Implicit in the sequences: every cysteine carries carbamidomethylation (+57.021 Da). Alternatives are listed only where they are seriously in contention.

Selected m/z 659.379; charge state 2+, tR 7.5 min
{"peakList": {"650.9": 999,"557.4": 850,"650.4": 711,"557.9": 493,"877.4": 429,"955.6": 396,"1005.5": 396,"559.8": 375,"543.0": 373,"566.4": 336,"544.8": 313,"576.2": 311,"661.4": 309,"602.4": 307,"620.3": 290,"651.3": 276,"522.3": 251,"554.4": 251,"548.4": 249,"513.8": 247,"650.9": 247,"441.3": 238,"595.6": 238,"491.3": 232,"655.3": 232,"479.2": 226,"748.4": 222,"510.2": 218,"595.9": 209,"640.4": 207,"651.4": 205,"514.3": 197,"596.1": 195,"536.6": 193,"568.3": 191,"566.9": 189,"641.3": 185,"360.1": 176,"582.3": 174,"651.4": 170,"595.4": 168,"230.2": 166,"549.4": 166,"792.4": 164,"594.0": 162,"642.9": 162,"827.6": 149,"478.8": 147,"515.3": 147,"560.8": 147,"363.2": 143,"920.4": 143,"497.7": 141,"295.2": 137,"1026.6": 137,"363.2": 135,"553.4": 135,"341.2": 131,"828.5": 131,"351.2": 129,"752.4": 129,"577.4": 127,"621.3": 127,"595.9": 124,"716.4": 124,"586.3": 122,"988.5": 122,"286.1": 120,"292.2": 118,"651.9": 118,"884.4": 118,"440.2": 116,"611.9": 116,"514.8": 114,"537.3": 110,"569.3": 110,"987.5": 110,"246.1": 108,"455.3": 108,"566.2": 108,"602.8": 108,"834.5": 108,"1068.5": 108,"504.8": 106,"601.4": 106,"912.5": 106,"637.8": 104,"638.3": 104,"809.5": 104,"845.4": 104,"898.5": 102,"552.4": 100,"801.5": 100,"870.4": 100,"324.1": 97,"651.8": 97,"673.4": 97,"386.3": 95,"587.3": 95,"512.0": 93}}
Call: KALKEKEKASW
Est. probability: 99%
Also possible: none found
Modifications: none
Calculated monoisotopic mass: 1316.7452 Da
Intensity explained: 28%
Measured neutral mass: 1316.743 Da
Cleavage: one end was not made by the enzyme
Residues whose order the peaks leave open: K1-A2
Fragment assignments: {"557.4": "b_10 2+", "650.4": "prec-H2O 2+", "877.4": "y_7", "955.6": "b_8", "1005.5": "y_8", "559.8": "y_9 2+", "620.3": "y_5", "441.3": "b_4", "491.3": "y_4", "748.4": "y_6", "827.6": "b_7", "363.2": "y_3", "295.2": "b_3-H2O", "1026.6": "b_9", "553.4": "b_5-NH3", "621.3": "y_5 M+1", "988.5": "y_8-NH3", "292.2": "y_2", "987.5": "y_8-H2O", "809.5": "b_7-H2O", "552.4": "b_5-H2O"}

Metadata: The sample derives from Homo sapiens. Sample conditions: material: neural retina; clinical group: healthy (no visual impairment). Digestion of the proteins employed chymotrypsin. The instrument was timsTOF Pro 2. Fragment tolerance: 0.5 m/z.